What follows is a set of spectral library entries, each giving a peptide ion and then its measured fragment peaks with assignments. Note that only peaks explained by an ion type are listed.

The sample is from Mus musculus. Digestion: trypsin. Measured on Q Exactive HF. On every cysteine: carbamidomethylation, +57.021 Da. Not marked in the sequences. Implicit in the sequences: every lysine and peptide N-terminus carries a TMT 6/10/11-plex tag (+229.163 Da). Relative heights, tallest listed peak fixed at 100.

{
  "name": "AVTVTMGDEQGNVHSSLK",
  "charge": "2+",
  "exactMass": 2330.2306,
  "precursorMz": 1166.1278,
  "data": [[1731.855,3,"y14"],[1631.816,2,"y13 isotope"],[1630.810,2,"y13"],[1531.763,4,"b13"],[1499.771,4,"y12"],[1442.747,2,"y11"],[1432.695,9,"b12"],[1415.672,2,"b12-17"],[1404.697,2,"a12"],[1327.719,5,"y10"],[1318.655,3,"b11"],[1309.715,3,"y10-18"],[1261.635,4,"b10"],[1198.681,2,"y9"],[1181.655,4,"y9-17"],[1157.608,2,"prec-17^2"],[1133.575,8,"b9"],[1105.583,2,"a9"],[1070.617,9,"y8"],[1013.597,4,"y7"],[1004.530,21,"b8"],[996.568,2,"y7-17"],[899.552,9,"y6"],[889.504,6,"b7"],[881.542,2,"y6-18"],[835.416,2,"b14^2 isotope"],[834.915,1,"b14^2"],[832.481,9,"b6"],[814.471,7,"b6-18"],[804.483,2,"a6"],[800.484,41,"y5"],[782.473,5,"y5-18"],[701.441,37,"b5"],[683.430,13,"b5-18"],[663.425,45,"y4"],[645.418,4,"y4-18"],[600.393,39,"b4"],[582.382,15,"b4-18"],[576.393,25,"y3"],[572.398,14,"a4"],[558.380,2,"y3-18"],[501.324,75,"b3"],[489.360,14,"y2"],[483.313,15,"b3-18"],[473.329,10,"a3"],[425.215,2,"int. HSSL"],[408.199,2,"int. GNVH"],[405.145,2,"int. TMGD"],[400.276,62,"b2"],[376.276,39,"y1"],[372.281,24,"a2"],[302.099,2,"int. GDE"],[301.208,84,"b1"],[273.213,33,"a1"],[245.077,2,"int. DE"],[237.135,2,"int. VH"],[230.170,100,"tag ion"],[225.098,4,"int. HS"],[207.088,2,"int. HS-18"],[201.124,2,"int. VT"],[173.129,2,"int. VT-28"],[110.072,23,"H immonium"],[104.053,1,"M immonium"]]
}
Estimated confidence: near certain, 99%

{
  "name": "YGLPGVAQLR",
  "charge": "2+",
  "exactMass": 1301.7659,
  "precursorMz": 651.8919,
  "data": [[1015.588,9,"b8"],[987.588,2,"a8"],[910.548,26,"y9"],[893.525,2,"y9-17"],[887.521,18,"b7"],[853.525,3,"y8"],[816.479,20,"b6"],[788.487,11,"a6"],[740.443,43,"y7"],[723.417,15,"y7-17"],[717.414,44,"b5"],[660.395,2,"b4"],[643.388,6,"y6"],[586.366,2,"y5"],[566.330,6,"int. PGVAQL"],[563.340,52,"b3"],[535.344,30,"a3"],[487.299,6,"y4"],[470.272,3,"y4-17"],[453.247,12,"int. PGVAQ"],[450.255,48,"b2"],[422.262,5,"a2"],[416.263,3,"y3"],[399.234,2,"y3-17"],[393.233,18,"b1"],[365.239,18,"a1"],[325.187,15,"int. GLPG"],[313.186,2,"int. AQL"],[288.203,5,"y2"],[271.177,10,"y2-17"],[254.150,14,"int. PGV"],[230.170,100,"tag ion"],[228.135,3,"int. GVA"],[200.103,6,"int. AQ"],[175.119,49,"y1"],[172.108,2,"int. AQ-28"],[158.092,16,"y1-17"],[155.081,13,"int. PG"],[136.076,3,"Y immonium"],[112.087,9,"R-17 immonium"],[101.072,11,"Q immonium"]]
}
Estimated confidence: near certain, 99%

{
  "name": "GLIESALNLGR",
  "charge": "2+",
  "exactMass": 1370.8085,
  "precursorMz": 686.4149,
  "data": [[1085.637,3,"y10"],[1027.602,7,"b8"],[972.550,6,"y9"],[913.558,8,"b7"],[859.467,6,"y8"],[800.474,20,"b6"],[782.461,4,"b6-18"],[772.478,6,"a6"],[730.424,14,"y7"],[729.436,16,"b5"],[711.426,7,"b5-18"],[643.396,4,"y6"],[642.402,13,"b4"],[614.409,3,"a4"],[572.352,4,"y5"],[513.361,11,"b3"],[485.363,4,"a3"],[459.268,3,"y4"],[442.242,5,"y4-17"],[400.276,21,"b2"],[372.281,13,"a2"],[356.217,3,"int. LIE"],[345.224,4,"y3"],[328.198,4,"y3-17"],[287.192,17,"b1"],[259.197,5,"a1"],[232.141,5,"y2"],[230.171,100,"tag ion"],[215.114,6,"y2-17"],[175.119,30,"y1"],[158.093,13,"y1-17"],[112.087,9,"R-17 immonium"],[102.056,4,"E immonium"]]
}
Estimated confidence: near certain, 99%